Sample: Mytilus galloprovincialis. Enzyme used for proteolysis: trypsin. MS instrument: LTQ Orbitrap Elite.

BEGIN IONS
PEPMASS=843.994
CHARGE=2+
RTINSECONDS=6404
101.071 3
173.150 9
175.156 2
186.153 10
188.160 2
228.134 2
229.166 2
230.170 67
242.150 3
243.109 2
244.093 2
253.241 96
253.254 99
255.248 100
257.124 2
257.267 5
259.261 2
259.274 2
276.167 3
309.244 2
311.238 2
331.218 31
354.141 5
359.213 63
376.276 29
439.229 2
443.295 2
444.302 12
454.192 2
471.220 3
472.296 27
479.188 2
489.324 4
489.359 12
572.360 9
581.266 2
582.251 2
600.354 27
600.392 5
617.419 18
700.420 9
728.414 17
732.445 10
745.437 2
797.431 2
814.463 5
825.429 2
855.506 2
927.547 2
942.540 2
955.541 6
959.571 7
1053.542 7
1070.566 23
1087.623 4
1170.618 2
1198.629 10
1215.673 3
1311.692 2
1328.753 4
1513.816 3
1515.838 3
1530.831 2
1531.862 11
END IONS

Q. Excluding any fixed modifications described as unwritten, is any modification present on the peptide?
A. Yes: a TMT 6/10/11-plex tag on the N-terminus and a TMT 6/10/11-plex tag on K10.

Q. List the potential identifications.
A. [TMT6plex]-EIQQNLDQIK[TMT6plex]
P(correct): 99%

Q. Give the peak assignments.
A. 101.07 -> imm Q; 228.13 -> internal NL; 230.17 -> intact tag; 242.15 -> internal IQ; 243.11 -> internal QN; 244.09 -> internal DQ; 257.12 -> internal QQ; 331.22 -> a1; 359.21 -> b1; 376.28 -> y1; 444.30 -> a2; 471.22 -> internal QNLD; 472.30 -> b2; 489.36 -> y2; 572.36 -> a3; 600.35 -> b3; 600.39 -> y3-NH3; 617.42 -> y3; 700.42 -> a4; 728.41 -> b4; 732.45 -> y4; 825.43 -> b5-NH3; 927.55 -> a6; 942.54 -> y6-NH3; 955.54 -> b6; 959.57 -> y6; 1053.54 -> b7-NH3; 1070.57 -> b7; 1087.62 -> y7; 1198.63 -> b8

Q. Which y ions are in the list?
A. y1, y2, y3, y4, y6 and y7.

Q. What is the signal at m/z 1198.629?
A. The signal at m/z 1198.629 corresponds to b8, namely the first 8 residues (EIQQNLDQ), charge 1+.

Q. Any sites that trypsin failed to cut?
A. None were missed.